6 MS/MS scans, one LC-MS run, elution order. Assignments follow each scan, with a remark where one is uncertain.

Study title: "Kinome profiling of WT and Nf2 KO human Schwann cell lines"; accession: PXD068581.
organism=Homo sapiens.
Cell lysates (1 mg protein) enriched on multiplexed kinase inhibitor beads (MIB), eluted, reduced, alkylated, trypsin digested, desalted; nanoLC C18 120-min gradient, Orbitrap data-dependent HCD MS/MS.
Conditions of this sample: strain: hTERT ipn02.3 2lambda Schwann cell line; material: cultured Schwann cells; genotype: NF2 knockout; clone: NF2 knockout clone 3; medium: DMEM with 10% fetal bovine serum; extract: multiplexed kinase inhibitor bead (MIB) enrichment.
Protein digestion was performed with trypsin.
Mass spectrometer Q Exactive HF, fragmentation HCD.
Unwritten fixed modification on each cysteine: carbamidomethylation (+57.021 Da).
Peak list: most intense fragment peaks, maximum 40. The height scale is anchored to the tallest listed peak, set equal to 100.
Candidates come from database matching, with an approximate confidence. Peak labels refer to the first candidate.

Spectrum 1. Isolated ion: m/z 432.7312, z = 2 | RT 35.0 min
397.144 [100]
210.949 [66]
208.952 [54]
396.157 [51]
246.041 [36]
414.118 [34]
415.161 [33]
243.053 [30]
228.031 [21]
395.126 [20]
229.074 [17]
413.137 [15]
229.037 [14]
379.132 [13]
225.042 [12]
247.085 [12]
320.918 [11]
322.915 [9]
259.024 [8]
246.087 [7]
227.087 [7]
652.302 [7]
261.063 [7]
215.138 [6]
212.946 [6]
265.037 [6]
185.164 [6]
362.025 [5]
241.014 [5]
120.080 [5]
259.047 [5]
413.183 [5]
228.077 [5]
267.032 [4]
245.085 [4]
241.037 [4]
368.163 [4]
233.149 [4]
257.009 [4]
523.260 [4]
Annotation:
- y5, 523.26
- y6, 652.30
- a2, 185.16
- F immonium, 120.08
Potential peptides:
#1 VLESGGFR (possible, 55%)
Neutral mass: 863.448 Da

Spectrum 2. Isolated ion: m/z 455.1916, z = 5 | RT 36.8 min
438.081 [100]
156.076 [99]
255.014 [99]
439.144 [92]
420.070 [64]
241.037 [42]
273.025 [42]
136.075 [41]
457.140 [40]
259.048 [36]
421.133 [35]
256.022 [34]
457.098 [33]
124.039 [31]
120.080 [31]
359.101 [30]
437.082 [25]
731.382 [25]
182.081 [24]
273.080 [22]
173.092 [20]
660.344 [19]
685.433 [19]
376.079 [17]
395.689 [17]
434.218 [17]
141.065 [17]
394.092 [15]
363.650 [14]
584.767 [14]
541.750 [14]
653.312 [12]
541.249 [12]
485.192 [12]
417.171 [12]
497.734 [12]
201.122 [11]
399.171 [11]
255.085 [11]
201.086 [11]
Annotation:
- y1, 156.08
- y6, 653.31
- y7^2+, 395.69
- y9^2+, 497.73
- y10^2+, 541.25
- y11^2+, 584.77
- b2-CH4SO, 141.07
- F immonium, 120.08
- Y immonium, 136.08
- y10^2+ isotope, 541.75
Potential peptides:
#1 GM(+15.99)GGHGYGGAGDASSGFHGGHFVH (probable, 90%)
Elemental formula: C97H130N32O31S
Bond coverage: 6 of 23
Protein: Heterogeneous nuclear ribonucleoprotein H3 (HNRNPH3, P31942)
Location: 175-198
Species: Homo sapiens
Neutral mass: 2270.922 Da
Peptide ends: one end was not made by the enzyme

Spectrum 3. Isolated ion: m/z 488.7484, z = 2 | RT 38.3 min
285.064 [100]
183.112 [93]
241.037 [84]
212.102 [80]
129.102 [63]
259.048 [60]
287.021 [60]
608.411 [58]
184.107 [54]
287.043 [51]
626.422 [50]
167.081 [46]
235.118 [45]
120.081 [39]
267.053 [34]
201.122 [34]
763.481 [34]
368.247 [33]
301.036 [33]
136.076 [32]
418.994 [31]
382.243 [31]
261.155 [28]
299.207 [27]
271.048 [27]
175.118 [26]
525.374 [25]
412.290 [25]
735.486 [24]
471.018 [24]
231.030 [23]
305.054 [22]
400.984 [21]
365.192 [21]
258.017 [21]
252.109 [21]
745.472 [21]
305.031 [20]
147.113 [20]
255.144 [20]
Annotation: nothing assigned
Potential peptides: no peptide assigned
Neutral mass: 975.482 Da

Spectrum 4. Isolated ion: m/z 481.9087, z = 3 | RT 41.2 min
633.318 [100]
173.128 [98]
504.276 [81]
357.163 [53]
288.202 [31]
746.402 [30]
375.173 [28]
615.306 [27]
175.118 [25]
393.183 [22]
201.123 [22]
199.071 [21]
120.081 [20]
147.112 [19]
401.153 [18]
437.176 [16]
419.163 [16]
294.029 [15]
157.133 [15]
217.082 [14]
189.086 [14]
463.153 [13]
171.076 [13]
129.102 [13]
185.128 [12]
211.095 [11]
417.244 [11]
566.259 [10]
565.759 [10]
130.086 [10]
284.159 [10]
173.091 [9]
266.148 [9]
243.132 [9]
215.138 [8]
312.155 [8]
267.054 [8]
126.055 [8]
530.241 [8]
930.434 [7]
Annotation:
- y1, 147.11
- y8, 930.43
- y9^2+, 530.24
- y10^2+, 565.76
- b2, 201.12
- y1-H2O, 129.10
- y1-NH3, 130.09
- a2, 173.13
- y10^2+ isotope, 566.26
Potential peptides:
#1 SIIAEGEM(+15.99)HEAIK (probable, 90%)
Elemental formula: C61H102N16O22S
Bond coverage: 5 of 12
Protein: Importin-5 (IPO5, O00410)
Location: 1040-1052
Species: Homo sapiens
Neutral mass: 1442.704 Da
Peptide ends: one end was not made by the enzyme

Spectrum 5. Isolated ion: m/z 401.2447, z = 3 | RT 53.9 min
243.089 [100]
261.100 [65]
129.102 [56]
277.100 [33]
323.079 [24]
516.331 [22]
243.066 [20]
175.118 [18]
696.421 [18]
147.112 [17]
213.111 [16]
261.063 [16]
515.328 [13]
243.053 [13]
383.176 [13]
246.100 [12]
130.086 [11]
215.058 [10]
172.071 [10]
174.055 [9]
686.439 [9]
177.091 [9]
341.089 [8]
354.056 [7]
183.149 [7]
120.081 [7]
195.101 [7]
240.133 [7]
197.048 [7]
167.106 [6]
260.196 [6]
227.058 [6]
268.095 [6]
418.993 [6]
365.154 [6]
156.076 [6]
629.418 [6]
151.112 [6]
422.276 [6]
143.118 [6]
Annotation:
- y1, 147.11
- y2, 260.20
- y1-H2O, 129.10
- y1-NH3, 130.09
Potential peptides:
#1 LKPLM(+15.99)TELLK (possible, 50%)
Neutral mass: 1200.712 Da

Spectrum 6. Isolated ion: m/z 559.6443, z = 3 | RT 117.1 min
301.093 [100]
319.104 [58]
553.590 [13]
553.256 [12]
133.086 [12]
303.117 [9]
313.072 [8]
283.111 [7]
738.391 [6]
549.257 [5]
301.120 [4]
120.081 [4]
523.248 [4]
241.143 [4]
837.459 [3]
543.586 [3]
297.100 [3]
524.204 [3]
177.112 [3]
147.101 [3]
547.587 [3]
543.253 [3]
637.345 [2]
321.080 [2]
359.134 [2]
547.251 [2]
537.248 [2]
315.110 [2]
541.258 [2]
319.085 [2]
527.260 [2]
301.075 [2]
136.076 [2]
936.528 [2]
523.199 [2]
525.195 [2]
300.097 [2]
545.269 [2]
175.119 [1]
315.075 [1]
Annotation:
- y1, 175.12
- y4, 637.35
- y5, 738.39
- y6, 837.46
- y7, 936.53
- b5, 545.27
- b5-H2O, 527.26
- Y immonium, 136.08
Potential peptides:
#1 QMALTPVVVTLWYR (probable, 85%)
Elemental formula: C79H125N19O19S
Bond coverage: 6 of 13
Protein: Cyclin-dependent kinase 4 (CDK4, P11802)
Location: 168-181
Species: Homo sapiens
Neutral mass: 1675.911 Da
Peptide ends: one end was not made by the enzyme